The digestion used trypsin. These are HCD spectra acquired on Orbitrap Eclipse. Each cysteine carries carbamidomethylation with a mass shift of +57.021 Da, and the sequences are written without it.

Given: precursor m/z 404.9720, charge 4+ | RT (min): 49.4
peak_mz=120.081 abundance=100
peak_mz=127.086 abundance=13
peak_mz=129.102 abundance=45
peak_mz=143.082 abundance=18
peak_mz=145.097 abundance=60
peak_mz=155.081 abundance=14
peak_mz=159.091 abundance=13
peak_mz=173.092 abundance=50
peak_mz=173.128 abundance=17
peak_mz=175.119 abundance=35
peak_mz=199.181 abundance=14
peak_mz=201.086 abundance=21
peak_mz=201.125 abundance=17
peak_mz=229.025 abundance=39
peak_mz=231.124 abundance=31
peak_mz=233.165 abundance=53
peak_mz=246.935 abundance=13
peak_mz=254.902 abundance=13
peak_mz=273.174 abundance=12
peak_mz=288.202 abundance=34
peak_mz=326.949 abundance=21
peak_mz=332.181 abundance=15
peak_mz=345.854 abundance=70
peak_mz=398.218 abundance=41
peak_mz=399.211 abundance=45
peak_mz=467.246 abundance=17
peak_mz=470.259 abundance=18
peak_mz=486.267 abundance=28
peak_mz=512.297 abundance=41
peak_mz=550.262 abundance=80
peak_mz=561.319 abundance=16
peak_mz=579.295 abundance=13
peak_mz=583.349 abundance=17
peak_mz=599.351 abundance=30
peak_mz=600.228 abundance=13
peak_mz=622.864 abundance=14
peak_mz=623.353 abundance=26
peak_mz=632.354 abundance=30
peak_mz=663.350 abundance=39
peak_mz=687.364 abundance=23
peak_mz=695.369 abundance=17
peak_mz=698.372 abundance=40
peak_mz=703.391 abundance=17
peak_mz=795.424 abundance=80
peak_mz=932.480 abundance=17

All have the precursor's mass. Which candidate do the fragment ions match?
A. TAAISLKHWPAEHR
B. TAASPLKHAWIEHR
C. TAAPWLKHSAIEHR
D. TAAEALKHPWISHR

Option D.

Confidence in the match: very strong, 99%
Peak labels:
y6: 795.424
a2: 145.097
b2: 173.092
y3: 399.211
y4: 512.297
y6^2: 398.218
y5: 698.372
y1: 175.119
y11^2: 687.364
y7: 932.480
b2-18: 155.081
y10^2: 622.864
W immonium: 159.091